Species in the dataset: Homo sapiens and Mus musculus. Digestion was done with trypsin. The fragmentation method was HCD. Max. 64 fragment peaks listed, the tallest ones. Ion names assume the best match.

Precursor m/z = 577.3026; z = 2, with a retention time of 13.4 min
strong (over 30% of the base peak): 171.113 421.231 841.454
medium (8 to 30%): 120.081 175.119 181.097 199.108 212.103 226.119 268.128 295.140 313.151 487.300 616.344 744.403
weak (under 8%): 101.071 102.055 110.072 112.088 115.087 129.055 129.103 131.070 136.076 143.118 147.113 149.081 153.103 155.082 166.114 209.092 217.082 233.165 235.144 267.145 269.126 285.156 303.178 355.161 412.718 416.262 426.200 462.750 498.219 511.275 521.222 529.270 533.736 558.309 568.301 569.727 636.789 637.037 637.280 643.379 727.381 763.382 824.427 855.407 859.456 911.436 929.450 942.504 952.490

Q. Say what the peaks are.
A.
101.07,imm(Q)
102.06,imm(E)
112.09,imm(R-17)
155.08,internal GP
171.11,internal PT-28
175.12,y1
181.10,internal PT-18
199.11,internal PT
212.10,b3
226.12,internal PQ
285.16,a4
295.14,b4-18
303.18,y2
313.15,b4
355.16,internal PQE
412.72,y7-17^2
416.26,y3
421.23,y7^2
426.20,internal PQEA
462.75,y8-18^2
487.30,y4
511.28,y9-18^2
568.30,p-18^2
616.34,y5
727.38,y6-17
744.40,y6
824.43,y7-17
841.45,y7
942.50,y8

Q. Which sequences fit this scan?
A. GGPTPQEAIQR
Chance of being right: 99%

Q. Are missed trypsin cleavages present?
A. It has none.